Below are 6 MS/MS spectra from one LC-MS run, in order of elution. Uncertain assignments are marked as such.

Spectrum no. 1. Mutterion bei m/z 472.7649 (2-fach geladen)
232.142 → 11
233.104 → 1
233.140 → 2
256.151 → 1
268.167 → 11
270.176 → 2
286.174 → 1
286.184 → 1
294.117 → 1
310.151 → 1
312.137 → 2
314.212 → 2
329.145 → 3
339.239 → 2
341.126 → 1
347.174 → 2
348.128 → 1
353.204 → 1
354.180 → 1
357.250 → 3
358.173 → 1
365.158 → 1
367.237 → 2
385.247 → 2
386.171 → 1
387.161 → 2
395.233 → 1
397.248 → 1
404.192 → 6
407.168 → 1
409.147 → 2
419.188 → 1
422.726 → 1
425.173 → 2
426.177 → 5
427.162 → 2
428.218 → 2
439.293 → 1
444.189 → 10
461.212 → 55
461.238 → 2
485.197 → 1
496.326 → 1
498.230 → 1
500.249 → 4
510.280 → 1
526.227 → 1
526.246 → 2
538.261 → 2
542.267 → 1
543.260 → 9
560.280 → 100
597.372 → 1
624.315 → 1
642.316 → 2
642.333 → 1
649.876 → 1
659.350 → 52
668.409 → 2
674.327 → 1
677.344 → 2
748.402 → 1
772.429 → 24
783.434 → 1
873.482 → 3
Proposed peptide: ATLVVGGDGR
Probability correct: 0.99
Mods: none
Error: +6.9 ppm
Explained intensity: 81%
Order not fixed by the main ion series: G9-R10
Peak identities: y_2 at 232.14; y_3 at 347.17; y_4 at 404.19; y_5 at 461.21; y_6 at 560.28; y_7 at 659.35; y_8 at 772.43; y_9 at 873.48; b_3 at 286.17; b_4 at 385.25; y_4-NH3 at 387.16; y_5-NH3 at 444.19; y_6-H2O at 542.27; y_6-NH3 at 543.26; y_7-NH3 at 642.32; b_3-H2O at 268.17; b_4-H2O at 367.24; a_4 at 357.25; int. VGGD at 329.15

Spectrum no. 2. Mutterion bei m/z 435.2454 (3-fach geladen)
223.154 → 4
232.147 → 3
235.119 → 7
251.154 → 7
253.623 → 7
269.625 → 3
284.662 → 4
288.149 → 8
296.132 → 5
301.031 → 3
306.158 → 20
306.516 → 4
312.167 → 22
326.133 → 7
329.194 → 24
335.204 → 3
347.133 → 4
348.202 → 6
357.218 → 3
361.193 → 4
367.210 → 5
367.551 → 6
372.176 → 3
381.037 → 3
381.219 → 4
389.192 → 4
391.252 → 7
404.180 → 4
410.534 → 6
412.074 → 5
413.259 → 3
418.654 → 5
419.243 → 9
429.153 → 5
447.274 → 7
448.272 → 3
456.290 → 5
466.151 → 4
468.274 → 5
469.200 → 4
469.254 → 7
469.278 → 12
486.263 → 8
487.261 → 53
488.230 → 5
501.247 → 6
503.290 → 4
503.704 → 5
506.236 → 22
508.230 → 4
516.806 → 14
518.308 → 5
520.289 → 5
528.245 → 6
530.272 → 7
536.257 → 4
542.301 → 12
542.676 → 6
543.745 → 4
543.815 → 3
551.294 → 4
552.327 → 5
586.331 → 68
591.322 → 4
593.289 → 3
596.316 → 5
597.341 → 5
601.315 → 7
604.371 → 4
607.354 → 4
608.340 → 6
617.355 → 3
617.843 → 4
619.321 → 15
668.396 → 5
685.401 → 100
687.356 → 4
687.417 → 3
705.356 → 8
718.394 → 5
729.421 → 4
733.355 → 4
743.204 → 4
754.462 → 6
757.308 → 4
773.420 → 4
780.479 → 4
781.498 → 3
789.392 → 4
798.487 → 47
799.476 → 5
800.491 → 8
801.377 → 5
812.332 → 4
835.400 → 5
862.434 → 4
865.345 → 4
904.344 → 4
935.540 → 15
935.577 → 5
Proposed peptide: AEAPHIVVGTPGR
Probability correct: 0.99
Mods: none
Error: +7.6 ppm
Explained intensity: 57%
Order not fixed by the main ion series: A1-E2, G9-T10, P11-R13
Peak identities: y_3 at 329.19; y_5 at 487.26; y_6 at 586.33; y_7 at 685.40; y_8 at 798.49; y_9 at 935.54; y_9^2+ at 468.27; y_10^2+ at 516.81; y_11^2+ at 552.33; b_5 at 506.24; b_5^2+ at 253.62; b_6 at 619.32; b_7 at 718.39; y_3-NH3 at 312.17; y_5-H2O at 469.25; y_6-H2O^2+ at 284.66; y_8-H2O at 780.48; y_11-NH3^2+ at 543.82; b_5-H2O at 488.23; b_6-H2O at 601.32; int. PH at 235.12; int. APH at 306.16; int. PHI at 348.20; int. APHI at 419.24; int. PHIV at 447.27

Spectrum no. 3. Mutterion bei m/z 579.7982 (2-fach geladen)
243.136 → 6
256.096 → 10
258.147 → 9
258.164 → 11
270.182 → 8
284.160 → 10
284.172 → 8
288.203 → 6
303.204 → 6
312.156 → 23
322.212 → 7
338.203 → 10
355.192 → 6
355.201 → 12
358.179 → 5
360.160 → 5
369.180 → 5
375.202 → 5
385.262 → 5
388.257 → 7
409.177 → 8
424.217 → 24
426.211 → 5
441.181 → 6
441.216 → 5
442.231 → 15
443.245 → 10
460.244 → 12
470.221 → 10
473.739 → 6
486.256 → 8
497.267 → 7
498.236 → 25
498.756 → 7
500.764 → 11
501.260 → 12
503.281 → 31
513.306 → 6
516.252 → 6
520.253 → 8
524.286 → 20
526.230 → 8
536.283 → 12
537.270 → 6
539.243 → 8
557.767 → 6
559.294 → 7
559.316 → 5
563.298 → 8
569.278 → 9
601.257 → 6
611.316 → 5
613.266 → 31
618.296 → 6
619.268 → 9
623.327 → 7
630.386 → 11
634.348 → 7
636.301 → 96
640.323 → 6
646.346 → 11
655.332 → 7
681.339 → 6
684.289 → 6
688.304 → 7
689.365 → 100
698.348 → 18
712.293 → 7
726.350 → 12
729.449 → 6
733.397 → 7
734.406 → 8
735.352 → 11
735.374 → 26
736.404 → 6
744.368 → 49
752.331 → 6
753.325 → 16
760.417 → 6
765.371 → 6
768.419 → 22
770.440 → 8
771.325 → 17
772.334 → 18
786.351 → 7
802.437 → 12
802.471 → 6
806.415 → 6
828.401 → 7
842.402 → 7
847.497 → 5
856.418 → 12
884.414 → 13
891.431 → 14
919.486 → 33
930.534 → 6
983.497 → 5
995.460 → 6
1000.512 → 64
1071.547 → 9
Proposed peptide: SADT[Dehydrated]LWDIQK
Probability correct: 0.60
Other possibilities: SAD[Dehydrated]TLWDIQK, probability 0.30
These differ only in where the modification sits.
Peak identities under the best match: y_3 at 388.26; y_4 at 503.28; y_5 at 689.37; y_6 at 802.44; y_7^2+ at 443.25; y_8 at 1000.51; y_8^2+ at 500.76; y_9 at 1071.55; y_9^2+ at 536.28; b_5 at 470.22; b_7 at 771.33; b_8 at 884.41; y_2-NH3 at 258.15; y_4-NH3 at 486.26; y_8-NH3 at 983.50; b_3-H2O at 256.10; b_7-H2O at 753.33; b_9-NH3 at 995.46; a_5 at 442.23; a_8 at 856.42; int. DT[Dehydrated]L at 312.16; int. DT[Dehydrated]LW at 498.24

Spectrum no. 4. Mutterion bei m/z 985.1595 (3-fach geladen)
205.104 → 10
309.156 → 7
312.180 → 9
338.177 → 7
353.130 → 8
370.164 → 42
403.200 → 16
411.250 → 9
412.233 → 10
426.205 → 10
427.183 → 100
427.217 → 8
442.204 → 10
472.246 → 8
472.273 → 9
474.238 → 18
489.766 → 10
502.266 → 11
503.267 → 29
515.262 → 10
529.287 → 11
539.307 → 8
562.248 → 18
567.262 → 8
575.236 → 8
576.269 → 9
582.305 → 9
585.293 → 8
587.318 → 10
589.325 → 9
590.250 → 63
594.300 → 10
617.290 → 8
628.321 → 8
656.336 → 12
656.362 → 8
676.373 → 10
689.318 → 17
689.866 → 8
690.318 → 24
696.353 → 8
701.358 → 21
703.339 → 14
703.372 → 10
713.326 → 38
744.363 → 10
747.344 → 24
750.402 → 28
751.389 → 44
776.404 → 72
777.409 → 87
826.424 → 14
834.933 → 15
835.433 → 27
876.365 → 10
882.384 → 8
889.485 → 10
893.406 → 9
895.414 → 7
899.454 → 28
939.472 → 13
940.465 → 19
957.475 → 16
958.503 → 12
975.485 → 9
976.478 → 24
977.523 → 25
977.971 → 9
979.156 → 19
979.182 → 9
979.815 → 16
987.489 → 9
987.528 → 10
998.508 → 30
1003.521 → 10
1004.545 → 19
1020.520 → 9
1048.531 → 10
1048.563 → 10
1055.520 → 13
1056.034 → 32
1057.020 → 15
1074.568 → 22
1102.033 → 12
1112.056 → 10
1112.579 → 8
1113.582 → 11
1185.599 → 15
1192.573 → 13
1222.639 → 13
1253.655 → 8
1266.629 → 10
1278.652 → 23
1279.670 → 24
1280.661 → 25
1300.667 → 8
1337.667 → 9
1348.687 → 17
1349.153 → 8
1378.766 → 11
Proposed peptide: QQPTQFINPETPGYVGFANLPNQVHR picked at isotope +1
Probability correct: 0.90
Mods: none
Explained intensity: 23%
Order not fixed by the main ion series: P3-Q5, P9-T11, P12-Y14, V15-F17, N19-L20, P21-N22, H25-R26
Peak identities: y_2 at 312.18; y_3 at 411.25; y_4 at 539.31; y_6 at 750.40; y_8 at 977.52; y_9 at 1048.56; y_12^2+ at 676.37; y_15^2+ at 834.93; y_18^2+ at 998.51; y_19^2+ at 1055.52; y_20^2+ at 1112.06; y_21^2+ at 1185.60; y_24^2+ at 1348.69; y_24^3+ at 899.45; b_8 at 957.48; b_6-NH3 at 713.33; b_7-NH3 at 826.42; b_8-H2O at 939.47; b_8-NH3 at 940.47; b_11-H2O at 1266.63; precursor-NH3^3+ at 979.16; y_15^2+ M+1 at 835.43

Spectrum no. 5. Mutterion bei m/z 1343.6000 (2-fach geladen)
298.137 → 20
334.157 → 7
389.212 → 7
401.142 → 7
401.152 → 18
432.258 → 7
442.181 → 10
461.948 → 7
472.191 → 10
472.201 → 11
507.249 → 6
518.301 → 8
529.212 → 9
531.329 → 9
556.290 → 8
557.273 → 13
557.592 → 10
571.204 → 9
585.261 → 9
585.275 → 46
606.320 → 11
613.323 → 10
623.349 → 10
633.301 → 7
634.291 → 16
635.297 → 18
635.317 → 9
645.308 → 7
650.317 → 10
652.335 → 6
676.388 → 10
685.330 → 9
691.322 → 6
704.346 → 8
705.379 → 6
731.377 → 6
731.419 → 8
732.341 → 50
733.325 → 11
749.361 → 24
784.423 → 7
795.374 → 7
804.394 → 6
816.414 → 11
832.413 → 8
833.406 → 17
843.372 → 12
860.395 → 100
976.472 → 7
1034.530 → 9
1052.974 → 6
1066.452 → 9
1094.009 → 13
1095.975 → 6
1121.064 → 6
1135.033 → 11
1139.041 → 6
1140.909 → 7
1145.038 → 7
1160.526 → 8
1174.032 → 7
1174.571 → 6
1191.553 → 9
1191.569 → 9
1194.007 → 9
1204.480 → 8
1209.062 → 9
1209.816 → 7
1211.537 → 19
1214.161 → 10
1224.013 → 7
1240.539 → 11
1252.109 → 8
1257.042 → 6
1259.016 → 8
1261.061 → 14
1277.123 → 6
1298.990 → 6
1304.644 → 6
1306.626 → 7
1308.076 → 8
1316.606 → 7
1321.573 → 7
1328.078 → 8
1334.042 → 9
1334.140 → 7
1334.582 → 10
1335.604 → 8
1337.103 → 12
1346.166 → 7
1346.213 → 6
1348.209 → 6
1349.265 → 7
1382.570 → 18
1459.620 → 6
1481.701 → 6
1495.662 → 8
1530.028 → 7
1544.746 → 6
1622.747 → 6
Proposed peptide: C[Propionamide]PEALFQPSFLGMESC[Propionamide]GIHETTF
Probability correct: 0.90
Mods: propionamide on C1 and propionamide on C16
Error: -2.2 ppm
Explained intensity: 32%
Order not fixed by the main ion series: C1-E3, P8-F10, G12-C16, G17-I18, H19-T22
Peak identities: y_5 at 634.29; y_7 at 804.39; y_12 at 1382.57; y_13 at 1495.66; b_3 at 401.15; b_4 at 472.19; b_5 at 585.28; b_6 at 732.34; b_7 at 860.40; b_10 at 1191.55; b_11 at 1304.64; b_22^2+ at 1261.06; y_20-NH3^2+ at 1135.03; b_7-NH3 at 843.37; a_6 at 704.35; precursor-H2O^2+ at 1334.58

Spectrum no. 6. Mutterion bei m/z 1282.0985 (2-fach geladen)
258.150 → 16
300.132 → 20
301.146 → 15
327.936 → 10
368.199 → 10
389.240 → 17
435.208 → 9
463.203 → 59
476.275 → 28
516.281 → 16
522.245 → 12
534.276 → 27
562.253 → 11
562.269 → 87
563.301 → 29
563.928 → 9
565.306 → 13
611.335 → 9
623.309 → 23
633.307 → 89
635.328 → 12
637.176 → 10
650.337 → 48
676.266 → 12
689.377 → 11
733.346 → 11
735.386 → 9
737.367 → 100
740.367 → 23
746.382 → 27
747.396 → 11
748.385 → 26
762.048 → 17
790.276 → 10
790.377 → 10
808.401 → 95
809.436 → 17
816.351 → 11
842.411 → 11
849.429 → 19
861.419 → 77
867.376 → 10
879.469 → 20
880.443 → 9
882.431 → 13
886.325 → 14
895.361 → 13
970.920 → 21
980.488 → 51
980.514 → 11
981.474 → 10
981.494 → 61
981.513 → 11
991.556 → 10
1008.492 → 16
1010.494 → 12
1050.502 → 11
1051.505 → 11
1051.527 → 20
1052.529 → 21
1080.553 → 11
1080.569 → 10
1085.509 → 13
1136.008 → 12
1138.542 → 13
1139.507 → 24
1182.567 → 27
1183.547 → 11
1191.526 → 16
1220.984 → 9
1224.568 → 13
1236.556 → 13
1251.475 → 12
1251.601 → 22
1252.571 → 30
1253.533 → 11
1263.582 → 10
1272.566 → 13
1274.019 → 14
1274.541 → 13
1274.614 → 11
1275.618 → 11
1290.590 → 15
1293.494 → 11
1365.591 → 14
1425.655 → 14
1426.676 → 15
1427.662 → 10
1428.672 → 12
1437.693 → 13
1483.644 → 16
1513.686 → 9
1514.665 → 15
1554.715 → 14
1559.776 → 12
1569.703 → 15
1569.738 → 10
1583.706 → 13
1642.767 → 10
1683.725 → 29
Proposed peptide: LC[Propionamide]YVALDFEQ[Ammonia-loss]EM[Oxidation]ATAASSSSLEK
Probability correct: 0.70
Peak identities: y_3 at 389.24; y_4 at 476.28; y_5 at 563.30; y_6 at 650.34; y_7 at 737.37; y_8 at 808.40; y_10 at 980.49; y_11 at 1051.53; b_7 at 849.43; b_10 at 1236.56; b_11 at 1365.59; b_13 at 1583.71; y_2-H2O at 258.15; y_6-NH3 at 633.31; y_9-H2O at 861.42; y_10 M+1 at 981.49; y_11 M+1 at 1052.53

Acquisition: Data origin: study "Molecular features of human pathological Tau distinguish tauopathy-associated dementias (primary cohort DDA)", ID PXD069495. Material from Homo sapiens was analysed. Sample details: material: cerebral cortex; clinical group: Alzheimer disease; extract: sarkosyl-insoluble fraction. The proteins underwent trypsin digestion. Spectra were acquired on timsTOF Pro.